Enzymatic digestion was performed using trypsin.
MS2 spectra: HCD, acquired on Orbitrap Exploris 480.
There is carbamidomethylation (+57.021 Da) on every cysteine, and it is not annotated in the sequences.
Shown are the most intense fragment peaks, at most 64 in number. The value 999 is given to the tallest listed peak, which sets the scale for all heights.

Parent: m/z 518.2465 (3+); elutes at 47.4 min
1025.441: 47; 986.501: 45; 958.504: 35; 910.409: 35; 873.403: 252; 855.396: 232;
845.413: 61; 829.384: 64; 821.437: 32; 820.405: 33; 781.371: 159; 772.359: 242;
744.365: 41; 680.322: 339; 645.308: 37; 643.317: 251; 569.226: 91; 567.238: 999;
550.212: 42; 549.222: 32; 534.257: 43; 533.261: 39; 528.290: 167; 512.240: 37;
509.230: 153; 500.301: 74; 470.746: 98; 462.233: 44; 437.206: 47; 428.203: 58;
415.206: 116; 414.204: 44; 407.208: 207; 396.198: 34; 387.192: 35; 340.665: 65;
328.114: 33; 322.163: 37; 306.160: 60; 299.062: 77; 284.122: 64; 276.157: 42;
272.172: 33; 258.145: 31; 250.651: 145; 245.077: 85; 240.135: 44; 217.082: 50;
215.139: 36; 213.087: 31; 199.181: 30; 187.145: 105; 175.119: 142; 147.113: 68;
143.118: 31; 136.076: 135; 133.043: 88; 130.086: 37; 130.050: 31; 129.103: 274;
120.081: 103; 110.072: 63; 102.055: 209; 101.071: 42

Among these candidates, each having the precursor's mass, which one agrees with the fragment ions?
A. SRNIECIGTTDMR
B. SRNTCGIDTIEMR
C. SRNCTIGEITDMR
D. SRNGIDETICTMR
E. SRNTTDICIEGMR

D fits best.

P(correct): 99%
Matched peaks: 102.055 -> immonium E; 133.043 -> immonium C(cam); 175.119 -> y1; 187.145 -> internal TI-CO; 215.139 -> internal TI; 217.082 -> internal DE-CO; 245.077 -> internal DE; 284.122 -> y4^2+; 306.160 -> y2; 322.163 -> b6^2+; 340.665 -> y5^2+; 407.208 -> y3; 415.206 -> b4; 428.203 -> b8-H2O^2+; 437.206 -> b8^2+; 512.240 -> prec-H2O^3+; 528.290 -> b5; 550.212 -> y4-NH3; 567.238 -> y4; 643.317 -> b6; 680.322 -> y5; 744.365 -> a7; 772.359 -> b7; 781.371 -> y6; 845.413 -> a8; 855.396 -> b8-H2O; 873.403 -> b8; 910.409 -> y7; 986.501 -> b9; 1025.441 -> y8